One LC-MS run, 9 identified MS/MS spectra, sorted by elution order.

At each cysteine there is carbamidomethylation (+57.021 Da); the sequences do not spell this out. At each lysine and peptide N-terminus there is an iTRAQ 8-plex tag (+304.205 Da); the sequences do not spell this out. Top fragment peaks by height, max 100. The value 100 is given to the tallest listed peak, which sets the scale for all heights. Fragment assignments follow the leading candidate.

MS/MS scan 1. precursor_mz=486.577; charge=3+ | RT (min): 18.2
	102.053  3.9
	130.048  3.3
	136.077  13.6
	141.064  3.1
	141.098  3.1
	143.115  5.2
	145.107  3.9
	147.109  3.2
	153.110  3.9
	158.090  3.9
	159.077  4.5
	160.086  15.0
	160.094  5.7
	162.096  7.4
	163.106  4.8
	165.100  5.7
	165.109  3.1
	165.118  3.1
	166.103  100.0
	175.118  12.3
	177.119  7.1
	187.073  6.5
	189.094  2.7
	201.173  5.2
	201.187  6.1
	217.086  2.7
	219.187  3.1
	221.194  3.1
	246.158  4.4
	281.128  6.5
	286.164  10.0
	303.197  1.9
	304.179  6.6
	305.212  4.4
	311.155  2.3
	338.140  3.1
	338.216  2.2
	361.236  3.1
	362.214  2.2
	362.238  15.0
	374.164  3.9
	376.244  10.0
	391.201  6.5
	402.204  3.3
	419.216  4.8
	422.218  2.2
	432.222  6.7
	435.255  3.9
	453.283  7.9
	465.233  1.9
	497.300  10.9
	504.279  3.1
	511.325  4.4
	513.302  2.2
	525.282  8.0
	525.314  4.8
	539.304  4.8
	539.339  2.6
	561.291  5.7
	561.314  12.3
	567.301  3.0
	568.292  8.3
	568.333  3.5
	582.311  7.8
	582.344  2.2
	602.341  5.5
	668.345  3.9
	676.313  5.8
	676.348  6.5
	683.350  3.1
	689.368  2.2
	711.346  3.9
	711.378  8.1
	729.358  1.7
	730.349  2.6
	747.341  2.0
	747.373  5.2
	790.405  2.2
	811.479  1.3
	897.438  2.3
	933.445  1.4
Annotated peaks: {"175.118": "y1 +R", "391.201": "y3 +SE", "504.279": "y4 +L", "561.291": "y5 +G", "676.313": "y6 +D", "747.373": "y7 +A", "933.445": "y9 +GE", "362.238": "b1 +G", "582.311": "b3 +YG", "711.378": "b4 +E", "897.438": "b6 +AD", "158.090": "y1-NH3", "374.164": "y3-NH3", "729.358": "y7-H2O", "730.349": "y7-NH3", "497.300": "a2", "136.077": "imm Y", "305.212": "whole tag"}
Possible identities:
- GYGEADGLSER 99%

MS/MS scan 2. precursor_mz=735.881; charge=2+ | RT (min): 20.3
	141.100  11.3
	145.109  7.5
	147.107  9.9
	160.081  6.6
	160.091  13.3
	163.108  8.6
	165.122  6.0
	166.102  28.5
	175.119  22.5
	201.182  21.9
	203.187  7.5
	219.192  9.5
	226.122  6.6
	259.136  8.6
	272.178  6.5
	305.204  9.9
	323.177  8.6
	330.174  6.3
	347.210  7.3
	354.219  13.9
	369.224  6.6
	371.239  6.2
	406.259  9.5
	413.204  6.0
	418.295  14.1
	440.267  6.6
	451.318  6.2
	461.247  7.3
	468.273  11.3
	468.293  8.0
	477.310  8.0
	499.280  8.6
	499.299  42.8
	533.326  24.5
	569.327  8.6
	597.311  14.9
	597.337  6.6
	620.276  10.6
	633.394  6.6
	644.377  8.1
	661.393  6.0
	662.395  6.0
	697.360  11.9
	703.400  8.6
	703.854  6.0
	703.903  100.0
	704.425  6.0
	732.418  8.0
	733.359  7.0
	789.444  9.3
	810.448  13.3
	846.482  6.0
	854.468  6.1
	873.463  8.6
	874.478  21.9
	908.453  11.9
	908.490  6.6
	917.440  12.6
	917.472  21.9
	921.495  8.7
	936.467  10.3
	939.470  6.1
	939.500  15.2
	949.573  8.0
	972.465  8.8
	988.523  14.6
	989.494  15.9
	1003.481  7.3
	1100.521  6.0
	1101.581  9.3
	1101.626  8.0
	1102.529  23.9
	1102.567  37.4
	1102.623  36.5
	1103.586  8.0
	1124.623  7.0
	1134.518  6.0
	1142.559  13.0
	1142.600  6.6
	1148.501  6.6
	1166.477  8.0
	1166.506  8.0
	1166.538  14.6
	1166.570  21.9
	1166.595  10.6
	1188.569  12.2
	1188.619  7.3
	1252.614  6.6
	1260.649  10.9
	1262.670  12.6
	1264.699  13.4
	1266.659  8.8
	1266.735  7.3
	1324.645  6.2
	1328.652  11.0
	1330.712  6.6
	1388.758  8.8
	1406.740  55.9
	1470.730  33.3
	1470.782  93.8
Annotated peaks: {"175.119": "y1 +R", "371.239": "y3 +PV", "499.299": "y5 +GA", "1003.481": "y9", "468.273": "b1 +Y", "597.311": "b2 +E", "972.465": "b5 +IM(ox)D", "1100.521": "b7 +GA", "354.219": "y3-NH3", "697.360": "y7-CH4SO", "810.448": "y8-CH4SO", "569.327": "a2"}
Possible identities:
- YEIM(ox)DGAPVR 90%

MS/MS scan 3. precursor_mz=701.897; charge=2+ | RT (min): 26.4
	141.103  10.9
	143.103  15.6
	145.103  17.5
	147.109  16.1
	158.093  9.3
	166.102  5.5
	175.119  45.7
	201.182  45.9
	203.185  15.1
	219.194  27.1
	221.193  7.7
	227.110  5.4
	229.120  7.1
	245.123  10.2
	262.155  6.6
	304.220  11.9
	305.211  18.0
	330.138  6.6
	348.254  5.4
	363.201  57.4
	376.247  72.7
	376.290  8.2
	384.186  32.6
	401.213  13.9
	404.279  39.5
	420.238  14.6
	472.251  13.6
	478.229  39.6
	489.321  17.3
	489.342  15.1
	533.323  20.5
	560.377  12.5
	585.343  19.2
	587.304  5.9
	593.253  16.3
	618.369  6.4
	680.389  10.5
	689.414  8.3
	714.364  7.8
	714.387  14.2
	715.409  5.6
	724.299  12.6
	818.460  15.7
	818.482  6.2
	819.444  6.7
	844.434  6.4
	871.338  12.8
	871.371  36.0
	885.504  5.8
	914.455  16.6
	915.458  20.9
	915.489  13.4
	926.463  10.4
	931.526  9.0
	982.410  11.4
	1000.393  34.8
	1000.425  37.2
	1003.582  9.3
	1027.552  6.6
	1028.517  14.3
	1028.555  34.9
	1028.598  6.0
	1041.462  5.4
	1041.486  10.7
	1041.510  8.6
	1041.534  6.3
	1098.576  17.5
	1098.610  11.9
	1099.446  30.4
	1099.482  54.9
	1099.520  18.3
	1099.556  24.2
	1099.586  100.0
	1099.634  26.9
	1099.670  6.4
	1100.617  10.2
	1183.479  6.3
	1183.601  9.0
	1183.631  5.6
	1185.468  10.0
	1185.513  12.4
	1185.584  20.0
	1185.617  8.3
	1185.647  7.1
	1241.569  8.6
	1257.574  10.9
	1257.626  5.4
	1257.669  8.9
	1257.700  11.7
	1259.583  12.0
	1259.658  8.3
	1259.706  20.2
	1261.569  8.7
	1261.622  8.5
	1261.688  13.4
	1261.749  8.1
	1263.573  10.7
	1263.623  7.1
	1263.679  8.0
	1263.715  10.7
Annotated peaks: {"175.119": "y1 +R", "401.213": "y3 +PE", "472.251": "y4 +A", "585.343": "y5 +L", "714.387": "y6 +E", "914.455": "y8 +AE", "1027.552": "y9 +I", "376.247": "b1 +A", "489.342": "b2 +I", "560.377": "b3 +A", "689.414": "b4 +E", "818.460": "b5 +E", "931.526": "b6 +L", "1099.634": "b8 +AP", "158.093": "y1-NH3", "384.186": "y3-NH3", "348.254": "a1", "305.211": "whole tag"}
Possible identities:
- AIAEELAPER 99%
Probable co-eluting peptide: VEFMDDTSR (2+), giving y3 363.201, y4 478.229, b2 533.323, y5 593.253, b3 680.389, y6 724.299, b5 926.463, b6 1041.486

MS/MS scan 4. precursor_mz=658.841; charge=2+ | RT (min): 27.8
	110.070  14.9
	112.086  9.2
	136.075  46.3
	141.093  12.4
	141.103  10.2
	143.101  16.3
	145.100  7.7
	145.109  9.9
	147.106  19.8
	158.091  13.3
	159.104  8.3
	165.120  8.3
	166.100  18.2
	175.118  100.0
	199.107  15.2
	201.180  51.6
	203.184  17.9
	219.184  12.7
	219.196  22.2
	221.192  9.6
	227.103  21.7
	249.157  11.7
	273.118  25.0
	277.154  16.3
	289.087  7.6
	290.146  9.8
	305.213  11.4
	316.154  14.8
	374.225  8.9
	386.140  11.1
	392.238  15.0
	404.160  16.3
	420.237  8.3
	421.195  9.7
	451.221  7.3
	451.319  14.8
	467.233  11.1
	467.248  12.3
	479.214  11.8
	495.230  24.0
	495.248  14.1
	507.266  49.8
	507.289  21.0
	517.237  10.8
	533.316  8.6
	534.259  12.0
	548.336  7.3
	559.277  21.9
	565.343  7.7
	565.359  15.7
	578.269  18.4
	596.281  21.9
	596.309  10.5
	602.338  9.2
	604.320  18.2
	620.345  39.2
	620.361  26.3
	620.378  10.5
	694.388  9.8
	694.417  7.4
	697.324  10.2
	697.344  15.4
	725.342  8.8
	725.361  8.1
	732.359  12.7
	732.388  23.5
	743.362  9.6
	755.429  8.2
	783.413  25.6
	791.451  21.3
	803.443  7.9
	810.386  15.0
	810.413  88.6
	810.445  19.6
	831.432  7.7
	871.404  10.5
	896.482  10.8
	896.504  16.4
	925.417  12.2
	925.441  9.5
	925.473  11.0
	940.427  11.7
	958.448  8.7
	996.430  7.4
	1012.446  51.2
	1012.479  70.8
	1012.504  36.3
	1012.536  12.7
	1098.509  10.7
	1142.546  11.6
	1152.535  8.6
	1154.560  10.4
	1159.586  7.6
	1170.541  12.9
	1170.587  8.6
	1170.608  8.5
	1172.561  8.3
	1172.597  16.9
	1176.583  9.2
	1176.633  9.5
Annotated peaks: {"175.118": "y1 +R", "290.146": "y2 +D", "534.259": "y4 +LM", "697.324": "y5 +Y", "810.413": "y6 +L", "925.441": "y7 +D", "392.238": "b1 +S", "507.266": "b2 +D", "620.361": "b3 +L", "783.413": "b4 +Y", "896.504": "b5 +L", "1142.546": "b7 +MD", "158.091": "y1-NH3", "273.118": "y2-NH3", "404.160": "y3-NH3", "517.237": "y4-NH3", "602.338": "b3-H2O", "112.086": "imm R-NH3", "136.075": "imm Y", "305.213": "whole tag"}
Possible identities:
- SDLYLMDR 99%

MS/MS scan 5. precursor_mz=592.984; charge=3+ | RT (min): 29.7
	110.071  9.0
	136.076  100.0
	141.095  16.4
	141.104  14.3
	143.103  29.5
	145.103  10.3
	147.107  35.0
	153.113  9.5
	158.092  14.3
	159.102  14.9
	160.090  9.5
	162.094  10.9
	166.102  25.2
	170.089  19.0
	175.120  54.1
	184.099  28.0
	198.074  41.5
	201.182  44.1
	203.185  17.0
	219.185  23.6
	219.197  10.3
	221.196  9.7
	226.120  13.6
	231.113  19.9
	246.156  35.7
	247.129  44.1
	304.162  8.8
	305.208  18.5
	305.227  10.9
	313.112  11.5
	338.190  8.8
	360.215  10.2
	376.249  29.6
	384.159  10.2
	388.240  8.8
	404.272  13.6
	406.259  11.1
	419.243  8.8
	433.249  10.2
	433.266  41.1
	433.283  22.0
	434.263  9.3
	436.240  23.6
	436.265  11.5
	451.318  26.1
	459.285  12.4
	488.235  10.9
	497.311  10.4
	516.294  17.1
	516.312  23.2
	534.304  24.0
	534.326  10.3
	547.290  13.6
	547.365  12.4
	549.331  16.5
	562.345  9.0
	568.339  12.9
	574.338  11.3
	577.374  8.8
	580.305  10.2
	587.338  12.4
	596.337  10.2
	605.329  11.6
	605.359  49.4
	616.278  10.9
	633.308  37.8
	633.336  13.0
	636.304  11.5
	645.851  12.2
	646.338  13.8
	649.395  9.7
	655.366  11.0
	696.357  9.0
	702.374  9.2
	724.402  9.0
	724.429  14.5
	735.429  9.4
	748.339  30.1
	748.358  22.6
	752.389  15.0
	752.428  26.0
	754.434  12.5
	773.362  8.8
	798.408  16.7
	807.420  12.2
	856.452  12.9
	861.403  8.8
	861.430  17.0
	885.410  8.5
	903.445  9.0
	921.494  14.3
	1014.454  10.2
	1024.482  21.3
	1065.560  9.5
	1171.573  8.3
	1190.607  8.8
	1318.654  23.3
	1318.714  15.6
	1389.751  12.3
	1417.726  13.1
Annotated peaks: {"175.120": "y1 +R", "304.162": "y2 +E", "580.305": "y4 +YL", "807.420": "y6 +NL", "921.494": "y7 +N", "433.266": "b1 +Q", "596.337": "b2 +Y", "856.452": "b4 +PY", "158.092": "y1-NH3", "338.190": "y5-H2O++", "568.339": "a2", "136.076": "imm Y"}
Possible identities:
- QYPYNNLYLER 90%

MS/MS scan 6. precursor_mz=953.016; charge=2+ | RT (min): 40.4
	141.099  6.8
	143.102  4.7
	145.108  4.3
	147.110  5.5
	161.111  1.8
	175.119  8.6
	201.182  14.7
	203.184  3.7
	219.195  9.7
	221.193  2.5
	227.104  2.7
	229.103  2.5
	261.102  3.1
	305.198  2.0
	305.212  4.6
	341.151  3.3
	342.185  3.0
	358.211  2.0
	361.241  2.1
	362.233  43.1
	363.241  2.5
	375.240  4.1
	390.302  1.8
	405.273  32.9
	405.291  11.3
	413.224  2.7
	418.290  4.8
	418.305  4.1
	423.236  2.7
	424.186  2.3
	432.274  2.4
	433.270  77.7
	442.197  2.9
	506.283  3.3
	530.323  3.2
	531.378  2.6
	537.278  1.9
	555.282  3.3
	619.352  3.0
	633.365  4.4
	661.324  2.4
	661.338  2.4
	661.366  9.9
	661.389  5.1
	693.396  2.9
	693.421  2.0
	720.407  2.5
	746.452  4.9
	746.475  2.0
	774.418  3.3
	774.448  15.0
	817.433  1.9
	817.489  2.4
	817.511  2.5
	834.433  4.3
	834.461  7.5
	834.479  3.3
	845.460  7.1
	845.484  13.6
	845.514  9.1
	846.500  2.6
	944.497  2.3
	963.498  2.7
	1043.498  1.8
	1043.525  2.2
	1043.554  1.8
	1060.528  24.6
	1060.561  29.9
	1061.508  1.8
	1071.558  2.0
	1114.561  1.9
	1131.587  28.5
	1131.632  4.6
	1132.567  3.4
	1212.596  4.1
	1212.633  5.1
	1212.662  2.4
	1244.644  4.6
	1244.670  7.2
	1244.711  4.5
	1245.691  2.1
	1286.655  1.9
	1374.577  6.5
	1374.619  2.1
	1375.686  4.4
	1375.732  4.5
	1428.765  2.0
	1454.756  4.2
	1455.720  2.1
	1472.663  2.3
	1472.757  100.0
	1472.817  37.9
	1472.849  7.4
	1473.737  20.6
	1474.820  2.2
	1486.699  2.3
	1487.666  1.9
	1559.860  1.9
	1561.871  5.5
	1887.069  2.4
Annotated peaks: {"175.119": "y1 +R", "375.240": "y3 +SL", "506.283": "y4 +M", "619.352": "y5 +L", "720.407": "y6 +T", "834.461": "y7 +N", "963.498": "y8 +E", "1060.561": "y9 +P", "1131.587": "y10 +A", "1244.670": "y11 +L", "1375.686": "y12 +M", "1472.757": "y13 +P", "362.233": "b1 +G", "433.270": "b2 +A", "530.323": "b3 +P", "661.366": "b4 +M", "774.448": "b5 +L", "845.484": "b6 +A", "1286.655": "b10", "358.211": "y3-NH3", "817.433": "y7-NH3", "1043.525": "y9-NH3", "1114.561": "y10-NH3", "1454.756": "y13-H2O", "1455.720": "y13-NH3", "405.273": "a2", "633.365": "a4", "746.452": "a5", "817.489": "a6", "944.497": "prec-NH3++", "227.104": "int. PE", "342.185": "int. PML", "413.224": "int. APML", "442.197": "int. PENT", "305.212": "whole tag"}
Possible identities:
- GAPMLAPENTLMSLR 99%

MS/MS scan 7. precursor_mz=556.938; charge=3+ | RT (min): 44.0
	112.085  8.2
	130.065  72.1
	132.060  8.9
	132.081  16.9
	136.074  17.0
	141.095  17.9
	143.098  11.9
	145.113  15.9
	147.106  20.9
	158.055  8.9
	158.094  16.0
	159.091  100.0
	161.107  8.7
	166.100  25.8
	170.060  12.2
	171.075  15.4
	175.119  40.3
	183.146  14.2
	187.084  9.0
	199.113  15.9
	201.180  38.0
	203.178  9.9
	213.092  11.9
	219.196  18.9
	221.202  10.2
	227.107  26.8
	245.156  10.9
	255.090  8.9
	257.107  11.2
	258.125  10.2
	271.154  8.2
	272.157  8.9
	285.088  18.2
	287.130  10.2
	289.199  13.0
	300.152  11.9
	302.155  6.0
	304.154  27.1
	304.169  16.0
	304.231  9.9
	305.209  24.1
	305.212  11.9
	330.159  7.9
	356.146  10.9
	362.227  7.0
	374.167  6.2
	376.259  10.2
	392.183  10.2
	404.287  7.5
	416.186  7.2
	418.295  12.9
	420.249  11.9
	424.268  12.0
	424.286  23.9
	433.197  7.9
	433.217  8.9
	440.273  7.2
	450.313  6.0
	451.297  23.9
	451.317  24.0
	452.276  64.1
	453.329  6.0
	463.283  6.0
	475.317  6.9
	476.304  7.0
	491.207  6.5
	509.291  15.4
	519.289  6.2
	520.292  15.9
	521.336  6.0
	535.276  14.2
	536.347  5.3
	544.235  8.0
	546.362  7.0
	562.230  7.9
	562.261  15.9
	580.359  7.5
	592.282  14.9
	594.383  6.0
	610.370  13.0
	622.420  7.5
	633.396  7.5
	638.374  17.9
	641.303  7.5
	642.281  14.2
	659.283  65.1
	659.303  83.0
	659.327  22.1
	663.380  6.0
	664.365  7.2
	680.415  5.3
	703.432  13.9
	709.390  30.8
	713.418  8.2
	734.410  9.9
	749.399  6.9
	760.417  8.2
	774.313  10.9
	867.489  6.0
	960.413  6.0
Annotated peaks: {"175.119": "y1 +R", "304.154": "y2 +E", "433.197": "y3 +E", "659.303": "y5 +PE", "330.159": "y5++", "774.313": "y6 +D", "960.413": "y7 +W", "452.276": "b1 +F", "709.390": "b3 +WA", "158.094": "y1-NH3", "287.130": "y2-NH3", "544.235": "y4-H2O", "642.281": "y5-NH3", "424.286": "a1", "610.370": "a2", "356.146": "int. PEE", "112.085": "imm R-NH3", "159.091": "imm W", "305.212": "whole tag"}
Possible identities:
- FWAWDPEEER 99%

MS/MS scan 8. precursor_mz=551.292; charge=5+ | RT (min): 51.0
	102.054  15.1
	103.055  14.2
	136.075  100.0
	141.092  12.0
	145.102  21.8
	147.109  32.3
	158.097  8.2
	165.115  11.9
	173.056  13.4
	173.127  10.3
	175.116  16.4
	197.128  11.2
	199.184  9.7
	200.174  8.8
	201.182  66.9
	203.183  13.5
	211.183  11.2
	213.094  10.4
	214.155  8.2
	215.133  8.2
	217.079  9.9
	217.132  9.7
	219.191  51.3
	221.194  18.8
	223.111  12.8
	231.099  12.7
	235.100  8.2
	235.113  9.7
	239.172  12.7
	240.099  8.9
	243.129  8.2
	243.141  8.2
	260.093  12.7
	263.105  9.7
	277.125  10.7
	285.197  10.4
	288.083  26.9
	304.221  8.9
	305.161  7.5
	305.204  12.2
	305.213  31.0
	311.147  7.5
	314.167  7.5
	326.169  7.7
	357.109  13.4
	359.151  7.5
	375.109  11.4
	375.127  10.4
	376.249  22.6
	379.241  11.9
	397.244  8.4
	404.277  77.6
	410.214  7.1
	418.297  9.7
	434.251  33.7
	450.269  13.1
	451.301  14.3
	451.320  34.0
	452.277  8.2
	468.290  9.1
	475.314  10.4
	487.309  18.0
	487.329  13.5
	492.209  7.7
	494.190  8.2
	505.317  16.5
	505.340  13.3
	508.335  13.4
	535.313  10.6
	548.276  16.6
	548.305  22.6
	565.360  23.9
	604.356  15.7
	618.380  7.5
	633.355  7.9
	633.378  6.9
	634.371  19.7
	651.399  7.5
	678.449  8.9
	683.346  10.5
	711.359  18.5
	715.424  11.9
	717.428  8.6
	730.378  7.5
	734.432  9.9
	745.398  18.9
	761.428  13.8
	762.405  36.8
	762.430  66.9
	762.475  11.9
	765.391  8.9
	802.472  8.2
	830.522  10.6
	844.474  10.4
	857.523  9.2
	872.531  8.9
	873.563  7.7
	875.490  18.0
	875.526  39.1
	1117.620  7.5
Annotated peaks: {"451.320": "y1 +K", "715.424": "y3 +YT", "802.472": "y4 +S", "404.277": "b1 +V", "634.371": "b3 +TE", "762.430": "b4 +Q", "875.526": "b5 +L", "1117.620": "b7 +IE", "487.309": "b2-H2O", "745.398": "b4-NH3", "734.432": "a4", "102.054": "imm E", "136.075": "imm Y", "305.213": "whole tag"}
Possible identities:
- VTEQLIEAISNGDFESYTK 90%

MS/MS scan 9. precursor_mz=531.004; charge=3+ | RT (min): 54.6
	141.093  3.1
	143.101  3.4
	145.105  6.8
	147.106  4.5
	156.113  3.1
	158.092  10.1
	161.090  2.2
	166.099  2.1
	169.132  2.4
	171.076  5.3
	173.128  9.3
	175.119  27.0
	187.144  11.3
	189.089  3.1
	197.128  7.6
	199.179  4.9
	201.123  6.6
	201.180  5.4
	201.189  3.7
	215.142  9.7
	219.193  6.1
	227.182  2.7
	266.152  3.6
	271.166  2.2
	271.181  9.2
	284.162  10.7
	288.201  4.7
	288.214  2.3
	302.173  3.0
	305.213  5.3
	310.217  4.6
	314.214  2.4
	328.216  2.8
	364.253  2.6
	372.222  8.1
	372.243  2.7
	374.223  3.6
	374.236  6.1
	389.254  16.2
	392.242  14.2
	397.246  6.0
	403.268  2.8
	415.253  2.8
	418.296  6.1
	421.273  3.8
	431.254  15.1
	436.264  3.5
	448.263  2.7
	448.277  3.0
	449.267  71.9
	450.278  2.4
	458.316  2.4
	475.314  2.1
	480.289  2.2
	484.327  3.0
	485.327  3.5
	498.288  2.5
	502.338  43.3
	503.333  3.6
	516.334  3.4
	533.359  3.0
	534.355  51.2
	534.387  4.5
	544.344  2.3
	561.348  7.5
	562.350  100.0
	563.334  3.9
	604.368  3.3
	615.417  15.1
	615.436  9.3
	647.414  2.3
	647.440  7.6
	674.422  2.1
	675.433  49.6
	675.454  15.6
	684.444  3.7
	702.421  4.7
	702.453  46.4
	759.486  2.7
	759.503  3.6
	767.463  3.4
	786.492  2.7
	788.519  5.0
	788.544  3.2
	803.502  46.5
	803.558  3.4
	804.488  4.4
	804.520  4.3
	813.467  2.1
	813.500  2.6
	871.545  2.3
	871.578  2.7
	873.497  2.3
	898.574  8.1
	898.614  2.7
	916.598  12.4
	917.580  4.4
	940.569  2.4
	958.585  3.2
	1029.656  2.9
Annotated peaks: {"175.119": "y1 +R", "288.201": "y2 +L", "389.254": "y3 +T", "502.338": "y4 +L", "615.417": "y5 +I", "702.453": "y6 +S", "803.502": "y7 +T", "916.598": "y8 +L", "1029.656": "y9 +L", "392.242": "b1 +S", "449.267": "b2 +G", "562.350": "b3 +L", "675.433": "b4 +L", "788.519": "b5 +L", "158.092": "y1-NH3", "271.181": "y2-NH3", "372.222": "y3-NH3", "484.327": "y4-H2O", "684.444": "y6-H2O", "898.574": "y8-H2O", "450.278": "y8-NH3++", "431.254": "b2-H2O", "544.344": "b3-H2O", "871.545": "b6-H2O", "958.585": "b7-H2O", "364.253": "a1", "421.273": "a2", "534.355": "a3", "647.440": "a4", "171.076": "int. TS-H2O", "173.128": "int. SI-CO", "189.089": "int. TS", "201.123": "int. SI", "284.162": "int. LTS-H2O", "302.173": "int. LTS", "415.253": "int. LLTS", "305.213": "whole tag"}
Possible identities:
- SGLLLTSILTLR 99%

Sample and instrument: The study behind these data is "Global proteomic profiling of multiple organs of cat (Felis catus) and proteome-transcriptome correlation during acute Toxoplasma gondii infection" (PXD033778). The biological source of the sample is Felis catus. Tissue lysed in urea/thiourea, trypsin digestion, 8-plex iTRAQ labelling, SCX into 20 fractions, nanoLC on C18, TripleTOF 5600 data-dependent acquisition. Sample conditions: time: 7 days post-infection. The digestion used trypsin. The peptides were measured on TripleTOF 5600.